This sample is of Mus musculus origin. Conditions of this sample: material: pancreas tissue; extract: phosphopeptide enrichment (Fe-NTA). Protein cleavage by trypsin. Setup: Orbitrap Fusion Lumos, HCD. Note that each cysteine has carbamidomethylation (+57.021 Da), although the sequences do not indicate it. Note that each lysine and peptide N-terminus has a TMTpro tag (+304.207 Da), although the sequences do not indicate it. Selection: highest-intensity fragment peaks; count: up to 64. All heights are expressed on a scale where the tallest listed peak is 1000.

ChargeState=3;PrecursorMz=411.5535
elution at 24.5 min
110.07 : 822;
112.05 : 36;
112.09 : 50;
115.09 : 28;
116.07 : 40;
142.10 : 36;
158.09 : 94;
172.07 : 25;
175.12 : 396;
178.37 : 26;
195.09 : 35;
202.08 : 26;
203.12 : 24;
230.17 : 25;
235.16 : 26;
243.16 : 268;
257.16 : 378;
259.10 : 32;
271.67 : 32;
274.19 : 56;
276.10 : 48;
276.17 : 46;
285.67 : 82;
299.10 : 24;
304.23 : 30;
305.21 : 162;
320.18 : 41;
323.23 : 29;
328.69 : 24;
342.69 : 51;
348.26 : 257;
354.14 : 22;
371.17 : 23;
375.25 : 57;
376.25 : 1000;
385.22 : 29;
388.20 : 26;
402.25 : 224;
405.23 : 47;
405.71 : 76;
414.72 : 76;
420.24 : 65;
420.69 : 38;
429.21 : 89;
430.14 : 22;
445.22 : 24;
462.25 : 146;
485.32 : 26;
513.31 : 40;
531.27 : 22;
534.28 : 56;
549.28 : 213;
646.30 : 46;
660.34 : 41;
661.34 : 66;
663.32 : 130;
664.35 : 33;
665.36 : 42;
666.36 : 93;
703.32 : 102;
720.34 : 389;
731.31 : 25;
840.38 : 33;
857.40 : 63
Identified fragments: 376.25 is b1; 110.07 is imm(H); 175.12 is y1; 720.34 is y7; 257.16 is b2++; 348.26 is a1; 549.28 is y5; 305.21 is intact tag; 462.25 is y4; 663.32 is y6; 703.32 is y7-NH3; 158.09 is y1-NH3; 666.36 is b4-H2O; 429.21 is y8++; 285.67 is b3++; 405.71 is b6-H2O++; 414.72 is b6++; 857.40 is y8; 274.19 is y2; 342.69 is b4++; 112.09 is imm(R-NH3); 276.10 is SGM internal; 405.23 is y3; 646.30 is y6-NH3; 513.31 is b2; 420.69 is y8-NH3++; 195.09 is HG internal; 840.38 is y8-NH3; 259.10 is GNS internal; 485.32 is a2; 388.20 is y3-NH3; 202.08 is NS internal; 172.07 is GN internal; 445.22 is y4-NH3; 531.27 is y5-H2O
Suggested sequence: AHGNSGMVR, probability 99%
PTMs: only the fixed ones; Elemental formula: C44[13C]7H86N16[15N]2O15S; Calculated mass: 1231.6416 Da; Precursor mass error: -2.4 ppm; Explained intensity: 78%; Bonds covered: 8 of 8; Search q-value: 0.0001; Organism: Mus musculus